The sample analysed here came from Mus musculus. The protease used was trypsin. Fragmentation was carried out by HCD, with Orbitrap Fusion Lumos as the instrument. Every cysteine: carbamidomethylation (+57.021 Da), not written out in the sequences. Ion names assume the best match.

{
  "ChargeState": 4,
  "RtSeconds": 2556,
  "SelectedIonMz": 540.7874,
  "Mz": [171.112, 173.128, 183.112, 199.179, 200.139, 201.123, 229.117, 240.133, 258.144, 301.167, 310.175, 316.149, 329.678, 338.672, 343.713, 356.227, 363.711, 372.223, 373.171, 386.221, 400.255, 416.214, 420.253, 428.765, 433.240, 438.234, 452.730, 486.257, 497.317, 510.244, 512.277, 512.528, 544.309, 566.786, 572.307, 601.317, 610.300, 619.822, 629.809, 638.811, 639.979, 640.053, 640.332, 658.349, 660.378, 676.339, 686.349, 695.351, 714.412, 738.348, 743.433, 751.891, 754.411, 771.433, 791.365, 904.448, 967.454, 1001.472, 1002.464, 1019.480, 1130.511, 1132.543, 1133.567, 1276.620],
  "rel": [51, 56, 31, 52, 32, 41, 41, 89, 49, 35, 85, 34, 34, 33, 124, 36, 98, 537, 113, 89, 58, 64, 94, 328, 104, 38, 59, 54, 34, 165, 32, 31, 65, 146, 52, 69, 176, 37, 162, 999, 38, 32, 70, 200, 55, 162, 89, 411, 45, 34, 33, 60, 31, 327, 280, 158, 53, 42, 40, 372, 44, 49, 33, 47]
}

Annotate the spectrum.
171.112: int. LG
173.128: int. SI-CO
183.112: b2-NH3+
200.139: b2+
201.123: int. SI
229.117: int. ID
240.133: int. LGS-H2O
258.144: int. LGS
310.175: y2+
316.149: int. SID
329.678: b5++
338.672: y5++
356.227: int. K[+114.0429]L
373.171: int. GSID
386.221: b6++
416.214: b4+
438.234: y3+
452.730: y7++
510.244: y8++
566.786: y9++
610.300: y10++
629.809: y11-H2O++
638.811: y11++
658.349: b5+
676.339: y5+
686.349: y12-H2O++
695.351: y12++
751.891: y13++
754.411: b6-NH3+
771.433: b6+
791.365: y6+
904.448: y7+
1001.472: y8-H2O+
1019.480: y8+
1276.620: y11+

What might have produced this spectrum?
KASEK[+114.0429]LLGSIDIDHTQYK (99%)

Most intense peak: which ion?
The peak at m/z 638.811 comes from y11++, that is, the last 11 residues (GSIDIDHTQYK), charge 2+.

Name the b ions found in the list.
b2, b4, b5 and b6.

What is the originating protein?
Myosin-2 (Myh2, G3UW82), residues 747 to 764 (shared; other genes: 3).

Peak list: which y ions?
y2, y3, y5, y6, y7, y8, y9, y10, y11, y12 and y13.